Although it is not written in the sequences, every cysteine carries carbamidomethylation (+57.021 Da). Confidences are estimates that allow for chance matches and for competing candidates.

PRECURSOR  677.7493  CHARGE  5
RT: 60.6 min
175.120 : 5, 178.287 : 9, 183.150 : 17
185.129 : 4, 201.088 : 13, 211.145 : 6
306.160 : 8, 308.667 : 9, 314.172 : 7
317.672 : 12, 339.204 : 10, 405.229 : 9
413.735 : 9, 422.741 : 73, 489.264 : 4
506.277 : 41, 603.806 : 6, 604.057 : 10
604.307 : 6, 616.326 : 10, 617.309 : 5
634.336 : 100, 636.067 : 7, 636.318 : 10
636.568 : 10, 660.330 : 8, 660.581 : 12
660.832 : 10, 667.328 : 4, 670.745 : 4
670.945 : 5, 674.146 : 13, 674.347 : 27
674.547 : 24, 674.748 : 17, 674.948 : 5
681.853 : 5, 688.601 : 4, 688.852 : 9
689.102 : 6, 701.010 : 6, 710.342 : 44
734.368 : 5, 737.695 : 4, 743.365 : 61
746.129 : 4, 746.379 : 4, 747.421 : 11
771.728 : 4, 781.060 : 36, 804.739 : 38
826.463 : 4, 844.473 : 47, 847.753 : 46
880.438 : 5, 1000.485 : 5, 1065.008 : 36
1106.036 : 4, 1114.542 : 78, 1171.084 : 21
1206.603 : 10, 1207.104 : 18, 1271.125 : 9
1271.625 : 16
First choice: LEVNRDHLLDELDHNWEVLAEPIQTVMR
Conf.: 90%
Alternatives: none close
Mods: none
Chemical formula: C148H234N42O47S
Calculated mass: 3383.6932 Da
Intensity explained: 86%
Bond coverage: 13 of 27
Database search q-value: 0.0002
Protein's organism: Escherichia coli
Observed mass: 3383.710 Da
Order taken from the database: L1-L8, L9-W16
Labelled peaks: [(175.120, "y1"), (183.150, "PI-CO internal"), (185.129, "LA internal"), (201.088, "AE internal"), (211.145, "PI internal"), (306.160, "y2"), (308.667, "y5-H2O²⁺"), (314.172, "LAE internal"), (317.672, "y5²⁺"), (339.204, "PIQ internal"), (405.229, "y3"), (413.735, "y7-H2O²⁺"), (422.741, "y7²⁺"), (489.264, "b8²⁺"), (506.277, "y4"), (616.326, "y5-H2O"), (617.309, "y5-NH3"), (634.336, "y5"), (667.328, "b16³⁺"), (674.146, "prec-H2O⁵⁺"), (674.347, "prec-NH3⁵⁺"), (674.547, "prec-NH3⁵⁺ iso1"), (674.748, "prec-NH3⁵⁺ iso2"), (674.948, "prec-NH3⁵⁺ iso3"), (710.342, "b17³⁺"), (743.365, "b18³⁺"), (747.421, "y6"), (781.060, "b19³⁺"), (804.739, "b20³⁺"), (826.463, "y7-H2O"), (844.473, "y7"), (847.753, "b21³⁺"), (1000.485, "b16²⁺"), (1065.008, "b17²⁺"), (1106.036, "b18-NH3²⁺"), (1114.542, "b18²⁺"), (1171.084, "b19²⁺"), (1206.603, "b20²⁺"), (1207.104, "b20²⁺ iso1"), (1271.125, "b21²⁺"), (1271.625, "b21²⁺ iso1")]

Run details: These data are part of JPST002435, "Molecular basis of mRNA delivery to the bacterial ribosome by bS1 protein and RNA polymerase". This one is from Escherichia coli. Experimental condition: fraction: peptide SEC fraction 6. The digest was prepared with trypsin. Setup: Orbitrap Fusion Lumos, HCD.